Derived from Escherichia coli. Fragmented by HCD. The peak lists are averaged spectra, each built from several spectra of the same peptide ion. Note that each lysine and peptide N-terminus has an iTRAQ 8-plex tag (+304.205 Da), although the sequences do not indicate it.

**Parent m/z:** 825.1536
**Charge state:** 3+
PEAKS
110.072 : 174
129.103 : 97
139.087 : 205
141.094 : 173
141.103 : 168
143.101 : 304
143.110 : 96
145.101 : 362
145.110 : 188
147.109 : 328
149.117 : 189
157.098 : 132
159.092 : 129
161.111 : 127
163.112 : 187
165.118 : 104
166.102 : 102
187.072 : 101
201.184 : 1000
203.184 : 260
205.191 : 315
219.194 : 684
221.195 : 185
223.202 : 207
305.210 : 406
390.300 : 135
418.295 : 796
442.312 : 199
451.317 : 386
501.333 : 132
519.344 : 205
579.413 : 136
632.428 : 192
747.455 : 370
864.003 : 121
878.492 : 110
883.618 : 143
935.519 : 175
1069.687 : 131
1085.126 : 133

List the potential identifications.
ITLN[+0.9840]MGVGEAIADKK (0.99)

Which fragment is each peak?
y1	451.317
y2	883.618
y2^2	442.312
y4	1069.687
y11^2	864.003
b1	418.295
b2	519.344
b3	632.428
b4	747.455
b5	878.492
b6	935.519
b2-H2O	501.333
a1	390.300
whole tag	305.210

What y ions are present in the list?
y1, y2, y4 and y11.

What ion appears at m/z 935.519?
The annotation at m/z 935.519 is b6, which stands for the first 6 residues (ITLNMG), charge 1+.